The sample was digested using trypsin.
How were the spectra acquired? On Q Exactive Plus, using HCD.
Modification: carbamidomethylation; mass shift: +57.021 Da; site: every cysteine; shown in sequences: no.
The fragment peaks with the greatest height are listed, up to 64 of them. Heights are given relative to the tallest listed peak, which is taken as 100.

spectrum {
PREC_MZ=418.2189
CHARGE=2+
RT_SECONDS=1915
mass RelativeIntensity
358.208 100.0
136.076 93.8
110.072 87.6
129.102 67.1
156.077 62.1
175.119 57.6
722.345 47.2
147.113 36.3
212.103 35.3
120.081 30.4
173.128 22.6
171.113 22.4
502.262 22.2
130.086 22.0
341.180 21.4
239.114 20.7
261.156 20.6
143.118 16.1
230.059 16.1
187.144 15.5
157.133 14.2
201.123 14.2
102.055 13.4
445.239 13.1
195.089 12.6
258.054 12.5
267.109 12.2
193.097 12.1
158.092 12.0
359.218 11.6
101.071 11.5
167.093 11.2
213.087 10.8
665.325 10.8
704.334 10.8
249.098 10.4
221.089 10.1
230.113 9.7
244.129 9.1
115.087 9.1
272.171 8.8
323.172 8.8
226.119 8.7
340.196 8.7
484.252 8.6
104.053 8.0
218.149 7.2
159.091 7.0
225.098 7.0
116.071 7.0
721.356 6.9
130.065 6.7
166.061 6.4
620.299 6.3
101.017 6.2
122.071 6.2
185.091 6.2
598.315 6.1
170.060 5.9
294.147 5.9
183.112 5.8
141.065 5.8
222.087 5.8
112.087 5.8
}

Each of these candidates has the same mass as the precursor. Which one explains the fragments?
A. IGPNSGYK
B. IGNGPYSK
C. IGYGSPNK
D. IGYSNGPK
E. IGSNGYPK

C, that is, IGYGSPNK. How many b and y ions match? 4 for A, 4 for B, 8 for C, 5 for D and 4 for E.

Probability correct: 0.99
Marked peaks:
y_1-H2O 129.102
y_1-NH3 130.086
immonium Y 136.076
a_2 143.118
y_1 147.113
b_2 171.113
y_2-NH3 244.129
y_2 261.156
y_3-H2O 340.196
y_3-NH3 341.180
y_3 358.208
y_4 445.239
y_5-H2O 484.252
y_5 502.262
y_6 665.325
y_7-H2O 704.334
y_7 722.345